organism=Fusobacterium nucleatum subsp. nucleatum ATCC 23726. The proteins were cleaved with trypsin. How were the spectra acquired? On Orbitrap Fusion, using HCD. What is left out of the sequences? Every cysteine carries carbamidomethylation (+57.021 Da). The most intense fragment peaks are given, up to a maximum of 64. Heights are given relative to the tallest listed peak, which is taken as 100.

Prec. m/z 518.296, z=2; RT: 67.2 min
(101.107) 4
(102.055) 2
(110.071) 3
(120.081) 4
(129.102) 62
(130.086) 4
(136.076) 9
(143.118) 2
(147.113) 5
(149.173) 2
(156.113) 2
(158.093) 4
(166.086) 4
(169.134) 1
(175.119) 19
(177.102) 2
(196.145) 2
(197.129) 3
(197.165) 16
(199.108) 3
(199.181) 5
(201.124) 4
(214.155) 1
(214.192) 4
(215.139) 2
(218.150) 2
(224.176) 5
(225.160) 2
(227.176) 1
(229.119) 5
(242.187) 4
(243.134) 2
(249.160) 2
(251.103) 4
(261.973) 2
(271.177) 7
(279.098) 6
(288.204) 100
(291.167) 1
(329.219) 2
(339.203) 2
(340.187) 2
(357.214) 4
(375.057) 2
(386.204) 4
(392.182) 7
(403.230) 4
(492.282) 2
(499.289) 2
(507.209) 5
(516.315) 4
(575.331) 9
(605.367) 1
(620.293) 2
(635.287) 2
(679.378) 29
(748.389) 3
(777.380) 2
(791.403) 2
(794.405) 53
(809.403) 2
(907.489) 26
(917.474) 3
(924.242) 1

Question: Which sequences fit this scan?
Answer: KIDYIDLR, probability 99%

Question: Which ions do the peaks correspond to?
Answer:
mz,ion
175.119,y(1)
288.204,y(2)
403.230,y(3)
516.315,y(4)
679.378,y(5)
794.405,y(6)
907.489,y(7)
242.187,b(2)
357.214,b(3)
748.389,b(6)
158.093,y(1)-NH3
271.177,y(2)-NH3
386.204,y(3)-NH3
499.289,y(4)-NH3
777.380,y(6)-NH3
224.176,b(2)-H2O
225.160,b(2)-NH3
339.203,b(3)-H2O
101.107,a(1)
214.192,a(2)
329.219,a(3)
201.124,int(ID-CO)
229.119,int(ID)
251.103,int(DY-CO)
279.098,int(DY)
392.182,int(IDY)
507.209,int(DYID)
136.076,imm. Y